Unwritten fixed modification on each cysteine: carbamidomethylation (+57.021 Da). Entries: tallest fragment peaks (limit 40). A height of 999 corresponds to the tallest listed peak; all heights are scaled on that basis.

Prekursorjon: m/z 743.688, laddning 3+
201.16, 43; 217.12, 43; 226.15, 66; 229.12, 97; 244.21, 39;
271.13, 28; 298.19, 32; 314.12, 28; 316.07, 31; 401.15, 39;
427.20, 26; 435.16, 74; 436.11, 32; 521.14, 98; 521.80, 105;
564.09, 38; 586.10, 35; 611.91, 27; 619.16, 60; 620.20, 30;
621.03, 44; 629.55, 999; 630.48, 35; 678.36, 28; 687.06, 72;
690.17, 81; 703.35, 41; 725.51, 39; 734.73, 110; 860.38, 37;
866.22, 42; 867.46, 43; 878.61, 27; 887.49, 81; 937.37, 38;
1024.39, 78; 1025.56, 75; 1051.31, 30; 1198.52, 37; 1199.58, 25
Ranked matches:
* ETPQPSDKDIEEGLAGNLCR: 0.90
Chemical formula: C91H149N27O36S; Matched intensity: 12%; Bond coverage: 5 of 19; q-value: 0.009; Protein: Probable xanthine dehydrogenase subunit E (pucE, O32143); Protein positions: 127-146; Neutral mass: 2228.042 Da; Residues the ladder does not order: E1-Q4, P5-E11, G13-L14, G16-R20
Marked peaks: 611.91: b11-H2O^2 | 619.16: y5 | 620.20: y5 iso1 | 621.03: b11^2 | 690.17: y6 | 860.38: y8 | 887.49: y16^2

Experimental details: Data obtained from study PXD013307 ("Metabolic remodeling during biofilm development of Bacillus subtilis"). Taxonomy: Bacillus subtilis subsp. subtilis NCIB 3610 = ATCC 6051 = DSM 10. Sample conditions: strain: NCIB 3610; material: pellicle biofilm cells; time: 28 h. For digestion, trypsin was used. Peptides were fragmented with HCD. MS2 resolution: low (0.5 m/z tolerance).